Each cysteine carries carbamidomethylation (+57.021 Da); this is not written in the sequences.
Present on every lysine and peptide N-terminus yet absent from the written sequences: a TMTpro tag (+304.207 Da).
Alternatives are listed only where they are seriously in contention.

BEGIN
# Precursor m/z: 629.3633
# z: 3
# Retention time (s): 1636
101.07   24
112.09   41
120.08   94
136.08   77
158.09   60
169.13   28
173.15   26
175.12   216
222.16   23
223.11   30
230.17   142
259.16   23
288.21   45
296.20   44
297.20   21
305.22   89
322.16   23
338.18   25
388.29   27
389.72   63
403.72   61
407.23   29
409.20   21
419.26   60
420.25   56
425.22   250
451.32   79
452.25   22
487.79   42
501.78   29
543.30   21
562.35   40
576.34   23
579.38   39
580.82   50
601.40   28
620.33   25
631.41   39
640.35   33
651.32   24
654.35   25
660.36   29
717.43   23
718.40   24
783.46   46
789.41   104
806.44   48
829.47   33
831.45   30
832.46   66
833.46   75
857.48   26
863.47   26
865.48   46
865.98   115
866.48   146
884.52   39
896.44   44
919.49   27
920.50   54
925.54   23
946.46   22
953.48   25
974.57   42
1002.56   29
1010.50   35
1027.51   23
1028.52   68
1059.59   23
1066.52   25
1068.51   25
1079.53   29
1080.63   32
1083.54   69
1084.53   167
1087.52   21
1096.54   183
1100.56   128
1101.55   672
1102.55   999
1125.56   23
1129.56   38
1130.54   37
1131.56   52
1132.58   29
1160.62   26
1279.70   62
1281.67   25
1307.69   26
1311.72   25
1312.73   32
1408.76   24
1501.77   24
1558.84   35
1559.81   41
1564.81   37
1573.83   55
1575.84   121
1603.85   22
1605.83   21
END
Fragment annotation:
789.41 b4-17
120.08 Imm-F
305.22 intact tag
451.32 y1
1279.70 a9
403.72 b4^2
580.82 b8^2
806.44 b4
783.46 y4
112.09 Imm-R-17
562.35 y2-17
884.52 y5
579.38 y2
1080.63 y7
501.78 b6^2
1002.56 b6
660.36 b3-17
1160.62 b8
1307.69 b9
654.35 b9^2
101.07 Imm-Q
576.34 b2
452.25 b5^2
543.30 b7-18^2
Call: DRTEPVTGFQK - 90%
Chemical formula: C71[13C]14H138N18[15N]4O25; Calculated monoisotopic mass: 1885.0555 Da; Precursor mass error: +6.7 ppm; Explained intensity: 17%; Bonds covered: 8 of 10; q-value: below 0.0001; Protein: Lipoamide acyltransferase component of branched-chain alpha-keto acid dehydrogenase complex, mitochondrial (Dbt, P53395); Species: Mus musculus; Residues whose order the peaks leave open: D1-R2, T3-E4

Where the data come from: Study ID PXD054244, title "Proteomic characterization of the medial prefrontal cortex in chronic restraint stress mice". The sample was prepared from Mus musculus. The sample: material: medial prefrontal cortex. Proteins were cut into peptides with trypsin. Instrument used: Orbitrap Fusion Lumos.